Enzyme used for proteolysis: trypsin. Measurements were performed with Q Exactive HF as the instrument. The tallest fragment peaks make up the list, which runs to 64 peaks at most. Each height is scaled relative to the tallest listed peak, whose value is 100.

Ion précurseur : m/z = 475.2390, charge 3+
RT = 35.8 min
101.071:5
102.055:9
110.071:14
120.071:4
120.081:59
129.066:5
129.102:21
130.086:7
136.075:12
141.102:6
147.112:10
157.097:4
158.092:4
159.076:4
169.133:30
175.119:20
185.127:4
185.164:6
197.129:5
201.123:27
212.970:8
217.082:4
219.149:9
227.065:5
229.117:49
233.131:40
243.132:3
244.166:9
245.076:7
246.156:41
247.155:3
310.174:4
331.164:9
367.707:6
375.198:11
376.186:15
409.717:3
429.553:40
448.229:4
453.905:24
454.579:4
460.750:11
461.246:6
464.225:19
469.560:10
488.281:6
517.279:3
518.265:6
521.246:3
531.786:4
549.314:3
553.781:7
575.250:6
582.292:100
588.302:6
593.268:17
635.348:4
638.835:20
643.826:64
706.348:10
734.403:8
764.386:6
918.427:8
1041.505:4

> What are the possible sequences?
M(ox)LGADREFIEAR
Posterior probability: 99%

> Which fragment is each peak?
* 582.292 = y10^2
* 120.081 = Imm-F
* 246.156 = y2
* 233.131 = a2
* 453.905 = precursor-CH4SO^3
* 175.119 = y1
* 638.835 = y11^2
* 460.750 = y7^2
* 375.198 = y3
* 469.560 = precursor-NH3^3
* 102.055 = Imm-E
* 553.781 = y9^2
* 518.265 = y8^2
* 488.281 = y4
* 764.386 = y6
* 197.129 = b2-CH4SO
* 635.348 = y5
* 158.092 = y1-NH3

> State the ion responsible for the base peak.
m/z 582.292 represents y10^2, namely the last 10 residues (GADREFIEAR), charge 2+.

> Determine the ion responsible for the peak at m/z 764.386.
The identity of the m/z 764.386 peak is y6: the last 6 residues (EFIEAR), charge 1+.